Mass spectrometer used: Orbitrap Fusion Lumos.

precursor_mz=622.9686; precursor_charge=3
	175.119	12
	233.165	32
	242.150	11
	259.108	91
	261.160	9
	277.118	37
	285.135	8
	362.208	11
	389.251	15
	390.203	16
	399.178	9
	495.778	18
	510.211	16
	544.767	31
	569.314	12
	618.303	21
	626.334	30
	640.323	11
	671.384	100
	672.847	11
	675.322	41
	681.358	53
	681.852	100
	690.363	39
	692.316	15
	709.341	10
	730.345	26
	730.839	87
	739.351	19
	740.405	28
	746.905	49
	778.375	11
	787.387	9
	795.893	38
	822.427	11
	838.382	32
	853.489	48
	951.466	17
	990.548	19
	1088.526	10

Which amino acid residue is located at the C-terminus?
Arginine (R)

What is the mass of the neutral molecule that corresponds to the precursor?
By the relation M = (m/z − 1.00728) × 3, M is 1865.884 Da.

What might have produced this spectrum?
(ac)-SFLQNFHIS(ph)PGQTIR (99%)

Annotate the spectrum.
175.12	y1
233.17	int. FL-CO
242.15	int. LQ
259.11	b2-H2O
261.16	int. FL
277.12	b2
285.14	int. FH
362.21	a3
389.25	y3
390.20	b3
399.18	int. NFH
495.78	y9-H3PO4++
544.77	y9++
569.31	y10-H3PO4++
618.30	y10++
626.33	y11-H3PO4++
671.38	y6
675.32	y11++
690.36	y12-H3PO4++
730.35	y12-H2O++
739.35	y12++
740.41	y7-H3PO4
746.91	y13-H3PO4++
787.39	y13-NH3++
795.89	y13++
838.38	y7
853.49	y8-H3PO4
951.47	y8
990.55	y9-H3PO4
1088.53	y9